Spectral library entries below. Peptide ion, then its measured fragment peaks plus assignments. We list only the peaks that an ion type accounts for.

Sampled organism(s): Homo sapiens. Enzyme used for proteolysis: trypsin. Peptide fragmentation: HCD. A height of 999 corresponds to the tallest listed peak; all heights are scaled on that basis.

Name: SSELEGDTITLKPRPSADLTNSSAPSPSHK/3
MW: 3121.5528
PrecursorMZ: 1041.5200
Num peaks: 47
102.055 154 E immonium
110.071 147 H immonium
129.102 88 y1-H2O
147.076 83 a2
157.060 182 b2-H2O
175.071 155 b2
215.138 81 internal TI
243.133 152 internal EL
266.161 87 y2-H2O
284.171 120 y2
286.102 705 b3-H2O
304.112 688 b3
330.164 102 internal SEL
389.201 98 a4
399.186 88 b4-H2O
417.196 279 b4
468.254 332 y4
528.227 98 b5-H2O
546.239 169 b5
634.326 91 y6-H2O
652.338 515 y6
718.286 96 b7
723.374 104 y7
801.320 122 b8-H2O
819.335 147 b8
914.405 96 b9-H2O
916.453 150 y18-NH3(2+)
924.959 875 y18(2+)
940.486 218 y27(3+)
949.473 132 b18(2+)
983.494 112 y28(3+)
989.007 581 y19(2+)
1012.509 86 y29(3+)
1035.517 259 prec-H2O(3+)
1045.546 250 y20(2+)
1087.066 119 y21-H2O(2+)
1096.071 813 y21(2+)
1152.615 374 y22(2+)
1203.137 602 y23(2+)
1225.613 304 y12
1260.649 242 y24(2+)
1280.158 143 y25-H2O(2+)
1280.655 347 y25-NH3(2+)
1289.161 999 y25(2+)
1344.678 185 y26-H2O(2+)
1353.682 771 y26(2+)
1410.220 184 y27(2+)
Conf.: 0.99

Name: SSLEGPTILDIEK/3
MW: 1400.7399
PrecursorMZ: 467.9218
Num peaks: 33
102.055 247 E immonium
129.102 343 y1-H2O
130.086 193 y1-NH3
147.076 439 a2
147.113 427 y1
173.129 306 internal SL-CO
175.072 315 b2
183.112 85 internal SL-H2O
187.144 133 internal TI-CO
197.128 150 internal TI-H2O
199.180 110 internal IL-CO
201.124 463 internal SL
215.139 288 internal TI
227.175 75 internal IL
229.118 209 internal LD
238.119 115 internal GPT-H2O
243.134 253 internal LE
256.129 69 internal GPT
258.145 276 y2-H2O
270.145 221 b3-H2O
276.155 279 y2
300.154 73 internal LEG
309.178 99 y5(2+)
342.201 185 internal ILD
389.240 344 y3
407.239 71 y7-H2O(2+)
471.245 92 internal LDIE
474.219 119 b5
504.267 583 y4
617.350 999 y5
654.315 107 b7-H2O
672.317 64 b7
730.435 301 y6
Conf.: 0.99